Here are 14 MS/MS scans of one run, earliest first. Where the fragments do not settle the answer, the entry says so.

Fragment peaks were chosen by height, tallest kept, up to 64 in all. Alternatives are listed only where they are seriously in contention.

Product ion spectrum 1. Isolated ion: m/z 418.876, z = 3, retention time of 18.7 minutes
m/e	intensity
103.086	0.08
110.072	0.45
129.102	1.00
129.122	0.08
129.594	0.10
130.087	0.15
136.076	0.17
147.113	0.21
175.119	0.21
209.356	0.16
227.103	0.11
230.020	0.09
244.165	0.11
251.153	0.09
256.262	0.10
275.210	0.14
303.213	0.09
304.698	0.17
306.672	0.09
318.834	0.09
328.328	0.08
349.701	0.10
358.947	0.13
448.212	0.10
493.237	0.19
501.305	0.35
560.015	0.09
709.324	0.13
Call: KNSYM(ox)NPEKK
Match probability: 90%
Next best: nothing close
Chemical formula: C53H87N15O18S | Theoretical neutral mass: 1253.6074 Da | From protein: Neprilysin (MME, P08473) | Position in protein: 737-746 | Taxon: Homo sapiens
Marked peaks: y1 at 147.113 | y2 at 275.210 | y4 at 501.305 | y4^2 at 251.153 | b4 at 493.237 | y1-H2O at 129.102 | y1-NH3 at 130.087 | y2-NH3^2 at 129.594 | Y immonium at 136.076

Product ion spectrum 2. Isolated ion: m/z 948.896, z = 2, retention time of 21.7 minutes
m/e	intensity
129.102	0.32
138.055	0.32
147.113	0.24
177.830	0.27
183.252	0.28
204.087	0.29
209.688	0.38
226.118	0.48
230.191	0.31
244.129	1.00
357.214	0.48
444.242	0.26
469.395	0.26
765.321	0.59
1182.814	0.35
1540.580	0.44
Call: DKISDSNDQESANC(cam)DAK
Match probability: 90%
Next best: nothing close
Chemical formula: C72H117N23O35S | Theoretical neutral mass: 1895.7803 Da | From protein: General transcription factor 3C polypeptide 3 (GTF3C3, Q9Y5Q9) | Position in protein: 594-610 | Taxon: Homo sapiens
Marked peaks: y1 at 147.113 | y7 at 765.321 | y14 at 1540.580 | b2 at 244.129 | b3 at 357.214 | b4 at 444.242 | y1-H2O at 129.102 | b2-H2O at 226.118

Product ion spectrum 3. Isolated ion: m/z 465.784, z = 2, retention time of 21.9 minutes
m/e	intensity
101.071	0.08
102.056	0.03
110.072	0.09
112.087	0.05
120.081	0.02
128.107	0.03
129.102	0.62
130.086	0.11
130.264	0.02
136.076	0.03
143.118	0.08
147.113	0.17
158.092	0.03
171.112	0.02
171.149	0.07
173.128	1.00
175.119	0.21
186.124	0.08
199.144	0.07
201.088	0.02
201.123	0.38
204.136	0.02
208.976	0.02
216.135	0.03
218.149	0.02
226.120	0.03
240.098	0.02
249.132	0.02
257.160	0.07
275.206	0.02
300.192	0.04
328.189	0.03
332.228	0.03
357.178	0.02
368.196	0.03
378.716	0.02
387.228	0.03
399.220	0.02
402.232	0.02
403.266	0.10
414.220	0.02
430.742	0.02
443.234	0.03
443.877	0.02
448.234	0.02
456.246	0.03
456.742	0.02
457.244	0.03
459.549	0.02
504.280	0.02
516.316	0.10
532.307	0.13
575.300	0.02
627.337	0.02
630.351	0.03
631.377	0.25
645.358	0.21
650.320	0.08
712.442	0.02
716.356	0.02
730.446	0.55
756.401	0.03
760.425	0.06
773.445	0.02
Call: TVVVEAGKK
Match probability: 99%
Next best: nothing close
Chemical formula: C41H75N11O13 | Theoretical neutral mass: 929.5546 Da | From protein: TOX high mobility group box family member 4 (TOX4, O94842) | Position in protein: 200-208 | Taxon: Homo sapiens
Marked peaks: y1 at 147.113 | y2 at 275.206 | y3 at 332.228 | y4 at 403.266 | y5 at 532.307 | y6 at 631.377 | y7 at 730.446 | b2 at 201.123 | b3 at 300.192 | y1-H2O at 129.102 | y1-NH3 at 130.086 | y7-H2O at 712.442 | a2 at 173.128 | int(VV-CO) at 171.149 | int(GK) at 186.124 | int(VV) at 199.144 | int(EA) at 201.088 | int(AGK) at 257.160 | int(VVE) at 328.189 | int(VEAG) at 357.178 | E immonium at 102.056

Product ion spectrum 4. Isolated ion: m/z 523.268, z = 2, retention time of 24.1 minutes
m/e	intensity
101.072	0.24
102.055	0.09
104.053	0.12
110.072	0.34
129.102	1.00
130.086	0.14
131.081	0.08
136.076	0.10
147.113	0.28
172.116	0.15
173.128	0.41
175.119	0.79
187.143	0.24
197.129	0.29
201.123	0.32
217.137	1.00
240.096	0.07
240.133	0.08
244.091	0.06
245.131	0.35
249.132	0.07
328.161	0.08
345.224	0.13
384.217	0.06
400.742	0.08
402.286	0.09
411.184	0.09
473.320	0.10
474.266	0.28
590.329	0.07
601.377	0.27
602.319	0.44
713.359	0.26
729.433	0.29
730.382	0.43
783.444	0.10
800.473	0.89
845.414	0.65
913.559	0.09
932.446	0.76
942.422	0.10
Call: LSDQQEAVR
Match probability: 99%
Next best: nothing close
Chemical formula: C42H72N14O17 | Theoretical neutral mass: 1044.5200 Da | From protein: Cytosolic phospholipase A2 zeta (PLA2G4F, Q68DD2) | Position in protein: 479-487 | Taxon: Homo sapiens
Marked peaks: y1 at 175.119 | y3 at 345.224 | y4 at 474.266 | y5 at 602.319 | y6 at 730.382 | y7 at 845.414 | y8 at 932.446 | b2 at 201.123 | y6-NH3 at 713.359 | a2 at 173.128 | Q immonium at 101.072 | E immonium at 102.055

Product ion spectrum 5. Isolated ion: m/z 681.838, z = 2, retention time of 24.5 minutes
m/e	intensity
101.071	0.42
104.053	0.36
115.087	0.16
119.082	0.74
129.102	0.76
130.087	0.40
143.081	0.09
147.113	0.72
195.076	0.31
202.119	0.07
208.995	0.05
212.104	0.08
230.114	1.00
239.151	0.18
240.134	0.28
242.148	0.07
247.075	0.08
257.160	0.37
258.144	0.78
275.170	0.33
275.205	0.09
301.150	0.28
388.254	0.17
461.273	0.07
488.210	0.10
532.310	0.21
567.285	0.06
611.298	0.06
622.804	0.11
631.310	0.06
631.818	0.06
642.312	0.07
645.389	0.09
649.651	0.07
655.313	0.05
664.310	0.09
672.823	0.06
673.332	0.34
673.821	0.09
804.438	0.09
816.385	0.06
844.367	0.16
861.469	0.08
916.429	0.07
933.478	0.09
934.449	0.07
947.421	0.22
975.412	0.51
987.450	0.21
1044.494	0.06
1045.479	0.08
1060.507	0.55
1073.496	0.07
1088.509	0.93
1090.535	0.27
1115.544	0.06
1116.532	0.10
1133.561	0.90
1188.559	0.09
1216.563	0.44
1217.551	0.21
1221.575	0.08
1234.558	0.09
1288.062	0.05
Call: TQAEEREMIQK
Match probability: 99%
Next best: nothing close
Chemical formula: C55H95N17O21S | Theoretical neutral mass: 1361.6609 Da | From protein: AP-1 complex subunit gamma-1 (AP1G1, O43747) | Position in protein: 19-29 | Taxon: Homo sapiens
Marked peaks: y1 at 147.113 | y2 at 275.170 | y3 at 388.254 | y6 at 804.438 | y7 at 933.478 | y9 at 1133.561 | y9^2 at 567.285 | y10^2 at 631.310 | b2 at 230.114 | b3 at 301.150 | b7 at 844.367 | b8 at 975.412 | b8^2 at 488.210 | b9 at 1088.509 | b10 at 1216.563 | y1-H2O at 129.102 | y1-NH3 at 130.087 | y2-H2O at 257.160 | y2-NH3 at 258.144 | y8-H2O at 1044.494 | y8-NH3 at 1045.479 | y9-H2O at 1115.544 | y9-NH3 at 1116.532 | y10-NH3^2 at 622.804 | b2-H2O at 212.104 | a2 at 202.119 | a7 at 816.385 | a8 at 947.421 | a9 at 1060.507 | a10 at 1188.559 | precursor-H2O^2 at 672.823 | precursor-NH3^2 at 673.332 | int(IQ) at 242.148 | Q immonium at 101.071 | M immonium at 104.053 | y10^2 13C at 631.818
Likely co-fragmented peptide: AAMDNSEIAGEKK/2 at m/z 682.33, with b2 at 143.081 | y2 at 275.205 | y4 at 461.273 | y5 at 532.310 | y6 at 645.389 | y8 at 861.469 | y10 at 1090.535 | b12 at 1217.551 | y11 at 1221.575

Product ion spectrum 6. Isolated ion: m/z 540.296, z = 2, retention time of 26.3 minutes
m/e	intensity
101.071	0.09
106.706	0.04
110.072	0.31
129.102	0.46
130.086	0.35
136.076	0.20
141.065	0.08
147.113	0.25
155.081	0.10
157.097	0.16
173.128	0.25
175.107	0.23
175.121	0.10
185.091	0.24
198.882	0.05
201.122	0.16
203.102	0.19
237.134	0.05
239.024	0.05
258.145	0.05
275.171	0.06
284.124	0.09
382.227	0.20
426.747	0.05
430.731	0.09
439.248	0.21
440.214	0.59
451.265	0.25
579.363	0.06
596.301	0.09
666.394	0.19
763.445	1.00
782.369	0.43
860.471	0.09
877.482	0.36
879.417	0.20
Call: TTNPSKYIR
Match probability: 99%
Next best: nothing close
Chemical formula: C47H78N14O15 | Theoretical neutral mass: 1078.5771 Da | From protein: Coatomer subunit gamma-1 (COPG1, Q9Y678) | Position in protein: 466-474 | Taxon: Homo sapiens
Marked peaks: y1 at 175.121 | y3 at 451.265 | y4 at 579.363 | y5 at 666.394 | y6 at 763.445 | y6^2 at 382.227 | y7 at 877.482 | y7^2 at 439.248 | b2 at 203.102 | y7-NH3^2 at 430.731 | b2-H2O at 185.091 | a2 at 175.107 | Y immonium at 136.076

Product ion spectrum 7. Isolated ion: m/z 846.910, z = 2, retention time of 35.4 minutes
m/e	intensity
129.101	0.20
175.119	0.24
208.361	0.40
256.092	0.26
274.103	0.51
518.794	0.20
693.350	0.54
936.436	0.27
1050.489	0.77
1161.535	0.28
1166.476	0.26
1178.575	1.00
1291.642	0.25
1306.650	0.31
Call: ADSLQKNQDLEFER
Match probability: 99%
Next best: nothing close
Chemical formula: C71H113N21O27 | Theoretical neutral mass: 1691.8115 Da | From protein: Cytoplasmic aconitate hydratase (ACO1, P21399) | Position in protein: 136-149 | Taxon: Homo sapiens
Marked peaks: y1 at 175.119 | y5 at 693.350 | y7 at 936.436 | y8 at 1050.489 | y9 at 1178.575 | y10 at 1306.650 | b3 at 274.103 | y9-NH3 at 1161.535 | b3-H2O at 256.092

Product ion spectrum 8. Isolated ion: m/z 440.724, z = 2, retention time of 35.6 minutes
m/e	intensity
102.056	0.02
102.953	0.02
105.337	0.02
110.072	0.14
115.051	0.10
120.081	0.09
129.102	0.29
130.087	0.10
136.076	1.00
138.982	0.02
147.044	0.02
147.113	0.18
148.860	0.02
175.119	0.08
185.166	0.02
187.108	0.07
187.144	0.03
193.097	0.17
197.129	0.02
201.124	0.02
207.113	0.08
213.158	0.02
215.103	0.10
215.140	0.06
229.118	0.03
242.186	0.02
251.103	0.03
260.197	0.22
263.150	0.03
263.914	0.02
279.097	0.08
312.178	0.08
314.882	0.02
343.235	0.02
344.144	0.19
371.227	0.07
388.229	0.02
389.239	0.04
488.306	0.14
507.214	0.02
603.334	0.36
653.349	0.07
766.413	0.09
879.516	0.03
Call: GGYDVEIK
Match probability: 99%
Next best: nothing close
Chemical formula: C39H61N9O14 | Theoretical neutral mass: 879.4338 Da | From protein: Dimethylglycine dehydrogenase, mitochondrial (DMGDH, Q9UI17) | Position in protein: 614-621 | Taxon: Homo sapiens
Marked peaks: y1 at 147.113 | y2 at 260.197 | y3 at 389.239 | y4 at 488.306 | y5 at 603.334 | b2 at 115.051 | y1-H2O at 129.102 | y1-NH3 at 130.087 | y2-H2O at 242.186 | y3-H2O at 371.227 | int(DV-CO) at 187.108 | int(VE-CO) at 201.124 | int(DV) at 215.103 | int(VE) at 229.118 | int(YD-CO) at 251.103 | int(YD) at 279.097 | int(DVE) at 344.144 | E immonium at 102.056 | Y immonium at 136.076

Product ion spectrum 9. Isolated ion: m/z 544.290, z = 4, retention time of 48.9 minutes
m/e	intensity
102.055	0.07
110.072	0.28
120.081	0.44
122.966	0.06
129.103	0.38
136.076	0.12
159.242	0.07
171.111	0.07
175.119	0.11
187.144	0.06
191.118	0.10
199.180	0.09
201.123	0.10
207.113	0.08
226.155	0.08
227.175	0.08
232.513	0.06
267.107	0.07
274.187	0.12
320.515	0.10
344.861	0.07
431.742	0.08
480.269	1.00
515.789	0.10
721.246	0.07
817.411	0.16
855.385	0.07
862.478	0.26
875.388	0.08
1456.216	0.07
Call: KPFSIEDVEVAPPKAYEVR
Match probability: 90%
Next best: nothing close
Chemical formula: C100H156N24O30 | Theoretical neutral mass: 2173.1419 Da | From protein: All-trans-retinol dehydrogenase [NAD(+)] ADH1B (ADH1B, P00325) | Position in protein: 20-38 | Taxon: Homo sapiens
Marked peaks: y1 at 175.119 | y2 at 274.187 | y7 at 862.478 | y7^2 at 431.742 | y8^2 at 480.269 | y8^3 at 320.515 | y9^2 at 515.789 | b2 at 226.155 | b7 at 817.411 | int(VA) at 171.111 | int(SI) at 201.123 | E immonium at 102.055 | F immonium at 120.081 | Y immonium at 136.076

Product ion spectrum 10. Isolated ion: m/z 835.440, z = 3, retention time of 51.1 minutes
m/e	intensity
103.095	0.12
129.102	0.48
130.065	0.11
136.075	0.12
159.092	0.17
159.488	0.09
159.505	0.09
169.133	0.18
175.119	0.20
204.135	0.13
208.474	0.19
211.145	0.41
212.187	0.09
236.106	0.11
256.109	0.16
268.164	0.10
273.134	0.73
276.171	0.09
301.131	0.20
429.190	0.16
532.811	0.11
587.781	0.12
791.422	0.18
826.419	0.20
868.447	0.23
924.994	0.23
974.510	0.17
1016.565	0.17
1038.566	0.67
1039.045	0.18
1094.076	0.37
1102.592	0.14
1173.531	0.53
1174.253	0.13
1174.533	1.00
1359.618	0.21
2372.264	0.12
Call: NWQGGILSGGFEKNPKPIFTEGK
Match probability: 90%
Next best: nothing close
Chemical formula: C115H174N30O33 | Theoretical neutral mass: 2503.2860 Da | From protein: Pyruvate dehydrogenase phosphatase regulatory subunit, mitochondrial (PDPR, Q8NCN5) | Position in protein: 295-317 | Taxon: Homo sapiens
Marked peaks: y2 at 204.135 | y7 at 791.422 | y9 at 1016.565 | y16^2 at 868.447 | y17^2 at 924.994 | y20^2 at 1038.566 | y21^2 at 1102.592 | b2 at 301.131 | b3 at 429.190 | y1-H2O at 129.102 | y21-NH3^2 at 1094.076 | y22-H2O at 2372.264 | a2 at 273.134 | int(PI) at 211.145 | W immonium at 159.092

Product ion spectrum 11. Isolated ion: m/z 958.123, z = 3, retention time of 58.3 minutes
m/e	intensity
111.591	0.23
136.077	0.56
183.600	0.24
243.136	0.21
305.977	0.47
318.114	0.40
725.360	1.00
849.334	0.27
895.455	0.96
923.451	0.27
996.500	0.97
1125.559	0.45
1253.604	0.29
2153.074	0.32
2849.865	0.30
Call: MADYSNKLYYQLEQETGIQTGYTR
Match probability: 90%
Next best: nothing close
Chemical formula: C126H190N32O43S | Theoretical neutral mass: 2871.3385 Da | From protein: Pyruvate dehydrogenase phosphatase regulatory subunit, mitochondrial (PDPR, Q8NCN5) | Position in protein: 101-124 | Taxon: Homo sapiens
Marked peaks: y6 at 725.360 | y8 at 895.455 | y9 at 996.500 | y10 at 1125.559 | y11 at 1253.604 | b3 at 318.114 | Y immonium at 136.077

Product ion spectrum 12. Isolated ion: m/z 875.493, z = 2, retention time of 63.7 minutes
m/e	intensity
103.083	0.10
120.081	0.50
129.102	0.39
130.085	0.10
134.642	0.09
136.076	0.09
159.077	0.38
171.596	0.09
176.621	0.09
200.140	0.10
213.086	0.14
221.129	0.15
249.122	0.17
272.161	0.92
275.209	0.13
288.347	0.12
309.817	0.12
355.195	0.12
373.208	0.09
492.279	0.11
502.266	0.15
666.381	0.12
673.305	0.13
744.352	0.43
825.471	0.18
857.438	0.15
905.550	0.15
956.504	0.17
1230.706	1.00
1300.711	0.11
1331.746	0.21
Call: TGLFTPDLAFEAIVKK
Match probability: 90%
Next best: nothing close
Chemical formula: C83H132N18O23 | Theoretical neutral mass: 1748.9713 Da | From protein: Dynamin-2 (DNM2, P50570) | Position in protein: 400-415 | Taxon: Homo sapiens
Marked peaks: y2 at 275.209 | y8 at 905.550 | y11 at 1230.706 | y12 at 1331.746 | y12^2 at 666.381 | b2 at 159.077 | b3 at 272.161 | y1-H2O at 129.102 | y1-NH3 at 130.085 | b5-H2O at 502.266 | int(PD) at 213.086 | int(FT-CO) at 221.129 | int(FT) at 249.122 | F immonium at 120.081

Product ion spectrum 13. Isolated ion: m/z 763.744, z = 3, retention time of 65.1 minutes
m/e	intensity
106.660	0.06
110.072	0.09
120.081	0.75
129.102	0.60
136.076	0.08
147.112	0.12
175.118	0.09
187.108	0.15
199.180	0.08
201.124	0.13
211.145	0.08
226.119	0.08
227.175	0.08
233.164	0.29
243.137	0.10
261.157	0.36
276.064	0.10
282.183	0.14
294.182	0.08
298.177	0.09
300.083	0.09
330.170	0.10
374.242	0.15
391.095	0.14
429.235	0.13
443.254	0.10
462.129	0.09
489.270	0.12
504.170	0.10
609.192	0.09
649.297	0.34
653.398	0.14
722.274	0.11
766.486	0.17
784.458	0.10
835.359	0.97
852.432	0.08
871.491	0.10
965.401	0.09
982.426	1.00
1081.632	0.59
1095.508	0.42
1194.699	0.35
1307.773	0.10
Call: VSLELGGKSPLIIFADC(cam)DLNK
Match probability: 99%
Next best: nothing close
Chemical formula: C102H169N25O32S | Theoretical neutral mass: 2288.2086 Da | From protein: Cytosolic 10-formyltetrahydrofolate dehydrogenase (ALDH1L1, O75891) | Position in protein: 670-690 | Taxon: Homo sapiens
Marked peaks: y1 at 147.112 | y2 at 261.157 | y3 at 374.242 | y4 at 489.270 | y5 at 649.297 | y7 at 835.359 | y8 at 982.426 | y9 at 1095.508 | b2 at 187.108 | b4 at 429.235 | b8 at 784.458 | b9 at 871.491 | b11 at 1081.632 | b12 at 1194.699 | b13 at 1307.773 | y1-H2O at 129.102 | y8-NH3 at 965.401 | b3-H2O at 282.183 | int(LI-CO) at 199.180 | int(SL) at 201.124 | int(PL) at 211.145 | int(LI) at 227.175 | int(LE) at 243.137 | int(DC(cam)) at 276.064 | int(SPL) at 298.177 | int(DC(cam)D) at 391.095 | int(SLEL) at 443.254 | int(ADC(cam)D) at 462.129 | F immonium at 120.081

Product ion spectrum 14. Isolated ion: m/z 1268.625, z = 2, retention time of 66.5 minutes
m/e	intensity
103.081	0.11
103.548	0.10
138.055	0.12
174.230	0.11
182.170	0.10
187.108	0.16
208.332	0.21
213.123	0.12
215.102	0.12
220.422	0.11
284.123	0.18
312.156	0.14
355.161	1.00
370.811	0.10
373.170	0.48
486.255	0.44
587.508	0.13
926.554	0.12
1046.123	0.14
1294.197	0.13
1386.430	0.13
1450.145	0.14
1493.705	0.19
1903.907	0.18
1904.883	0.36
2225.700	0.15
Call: DVSALFPDVVNC(cam)MQTDNLELKK
Match probability: 60%
Next best: nothing close
Marked peaks: y12 at 1493.705 | y16 at 1903.907 | b2 at 215.102 | b4 at 373.170 | b5 at 486.255 | b3-H2O at 284.123 | b4-H2O at 355.161 | a2 at 187.108 | int(PDV) at 312.156

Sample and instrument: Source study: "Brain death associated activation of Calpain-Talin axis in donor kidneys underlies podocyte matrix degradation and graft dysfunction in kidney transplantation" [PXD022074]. Sample from Homo sapiens. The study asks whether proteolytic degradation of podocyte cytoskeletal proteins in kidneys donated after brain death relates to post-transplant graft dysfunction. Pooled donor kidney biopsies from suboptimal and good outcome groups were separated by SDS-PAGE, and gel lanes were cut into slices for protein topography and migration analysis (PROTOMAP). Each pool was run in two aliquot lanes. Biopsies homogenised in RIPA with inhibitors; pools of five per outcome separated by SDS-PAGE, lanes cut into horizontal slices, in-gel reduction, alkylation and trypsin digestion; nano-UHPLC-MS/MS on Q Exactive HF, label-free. Recorded for this sample: run type: fraction series; material: kidney cortex biopsy, pooled; fraction: gel slice 08. The sample was digested using trypsin. Measurements were performed with Q Exactive HF as the instrument.